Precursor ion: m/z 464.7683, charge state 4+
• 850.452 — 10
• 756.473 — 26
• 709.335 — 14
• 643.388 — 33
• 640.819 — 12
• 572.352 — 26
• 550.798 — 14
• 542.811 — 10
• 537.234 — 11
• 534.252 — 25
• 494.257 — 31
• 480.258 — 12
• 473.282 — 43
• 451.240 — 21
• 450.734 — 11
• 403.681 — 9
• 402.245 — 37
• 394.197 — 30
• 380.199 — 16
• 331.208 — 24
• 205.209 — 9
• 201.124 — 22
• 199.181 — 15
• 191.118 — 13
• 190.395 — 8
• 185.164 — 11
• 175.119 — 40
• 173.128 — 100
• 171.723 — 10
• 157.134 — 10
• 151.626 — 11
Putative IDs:
1) TVLGNHDIHLLAVAAGVR (firm)
Elemental formula: C82H138N26O23; Monoisotopic mass: 1855.0428 Da; Precursor error: +0.7 ppm; Cleavages seen: 10 of 17; Organism: Cupriavidus metallidurans; Residues the ladder does not order: T1-V2, L3-I8, G16-V17
Annotation: 175.119 = y1; 331.208 = y3; 402.245 = y4; 473.282 = y5; 572.352 = y6; 643.388 = y7; 756.473 = y8; 201.124 = b2; 850.452 = b8; 494.257 = b9 2+; 550.798 = b10 2+; 173.128 = a2

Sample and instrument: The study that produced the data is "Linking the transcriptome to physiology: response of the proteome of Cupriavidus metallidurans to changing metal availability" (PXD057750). Sample origin: Cupriavidus metallidurans CH34. The sample: medium: Tris-buffered mineral salt medium with sodium gluconate. Proteolysis was carried out with trypsin. Fragmentation by HCD; spectra measured on Orbitrap Exploris 480.